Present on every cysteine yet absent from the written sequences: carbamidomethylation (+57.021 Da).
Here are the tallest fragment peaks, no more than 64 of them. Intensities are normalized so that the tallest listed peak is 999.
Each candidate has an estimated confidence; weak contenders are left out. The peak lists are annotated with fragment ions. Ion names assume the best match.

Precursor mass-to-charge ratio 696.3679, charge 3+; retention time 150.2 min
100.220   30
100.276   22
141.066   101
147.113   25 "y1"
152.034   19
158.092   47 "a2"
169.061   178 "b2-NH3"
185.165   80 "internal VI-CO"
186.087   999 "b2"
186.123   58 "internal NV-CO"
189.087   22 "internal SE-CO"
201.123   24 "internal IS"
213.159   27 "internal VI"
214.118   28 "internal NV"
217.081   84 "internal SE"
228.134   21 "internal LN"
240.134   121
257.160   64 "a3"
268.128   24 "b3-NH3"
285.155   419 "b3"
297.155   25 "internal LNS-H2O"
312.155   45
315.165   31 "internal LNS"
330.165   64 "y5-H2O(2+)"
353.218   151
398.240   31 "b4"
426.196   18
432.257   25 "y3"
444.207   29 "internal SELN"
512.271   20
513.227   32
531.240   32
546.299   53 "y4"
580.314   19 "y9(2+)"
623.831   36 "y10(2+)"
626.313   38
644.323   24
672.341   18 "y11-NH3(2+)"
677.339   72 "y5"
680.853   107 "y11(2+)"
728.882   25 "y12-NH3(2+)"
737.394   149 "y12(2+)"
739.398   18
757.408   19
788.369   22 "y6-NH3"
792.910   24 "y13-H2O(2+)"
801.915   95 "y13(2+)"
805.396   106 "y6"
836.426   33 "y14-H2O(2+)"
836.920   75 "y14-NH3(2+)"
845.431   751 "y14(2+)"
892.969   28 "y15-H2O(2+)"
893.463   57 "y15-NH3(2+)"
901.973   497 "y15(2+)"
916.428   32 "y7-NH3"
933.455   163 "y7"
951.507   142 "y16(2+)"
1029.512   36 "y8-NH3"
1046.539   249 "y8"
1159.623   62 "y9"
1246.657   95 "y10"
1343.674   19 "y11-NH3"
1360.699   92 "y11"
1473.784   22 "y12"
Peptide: ANVISELNSILQQMNREK - 99%
Modifications: none; Chemical formula: C87H151N27O30S; Error: -1.1 ppm; Intensity explained: 89%; Bonds covered: 15 of 17; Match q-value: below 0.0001; Taxon: Homo sapiens; Observed mass: 2086.082 Da; Order not fixed by the main ion series: A1-N2, R16-E17

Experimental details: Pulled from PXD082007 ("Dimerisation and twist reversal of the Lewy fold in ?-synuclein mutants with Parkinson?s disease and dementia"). Organism(s): Homo sapiens. Sample conditions: material: brain; extract: sarkosyl-insoluble fraction; clinical group: Parkinson's disease; method: label-free LC-MS/MS, Q Exactive Plus. Protease: trypsin. The data were collected using HCD fragmentation.